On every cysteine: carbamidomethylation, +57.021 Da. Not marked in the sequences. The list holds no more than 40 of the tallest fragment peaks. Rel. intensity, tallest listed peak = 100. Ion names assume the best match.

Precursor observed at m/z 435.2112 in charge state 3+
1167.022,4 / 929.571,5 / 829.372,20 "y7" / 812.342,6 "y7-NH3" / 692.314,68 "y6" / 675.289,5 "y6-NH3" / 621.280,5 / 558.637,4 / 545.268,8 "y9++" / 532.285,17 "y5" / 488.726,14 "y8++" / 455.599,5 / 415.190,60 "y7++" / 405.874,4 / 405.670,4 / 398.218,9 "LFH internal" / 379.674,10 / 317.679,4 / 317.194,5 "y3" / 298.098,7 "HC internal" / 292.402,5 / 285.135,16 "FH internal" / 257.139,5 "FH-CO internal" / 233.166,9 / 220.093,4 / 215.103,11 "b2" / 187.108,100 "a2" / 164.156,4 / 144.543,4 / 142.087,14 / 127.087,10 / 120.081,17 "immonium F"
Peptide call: DVLFHCSQARA, 99%
Chemical formula: C55H86N18O17S | Intensity explained: 79% | Bonds covered: 6 of 10 | Source protein: Trithorax group protein osa (LOC113499557, A0A7E5W5B5) | Protein positions: 1661-1671 | Taxon: Trichoplusia ni | Observed mass: 1302.612 Da | Order taken from the database: D1-V2, S7-Q8, A9-A11

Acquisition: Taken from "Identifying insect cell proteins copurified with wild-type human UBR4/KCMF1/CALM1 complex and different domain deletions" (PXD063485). Material from Trichoplusia ni was analysed. Sample details: strain: High Five cells; material: purified recombinant human UBR4/KCMF1/CALM1 complex with copurified insect proteins; extract: HisTrap affinity and size-exclusion purification. The protease here was Asp-N. The spectra come from Orbitrap Exploris 480, and fragmentation was by HCD.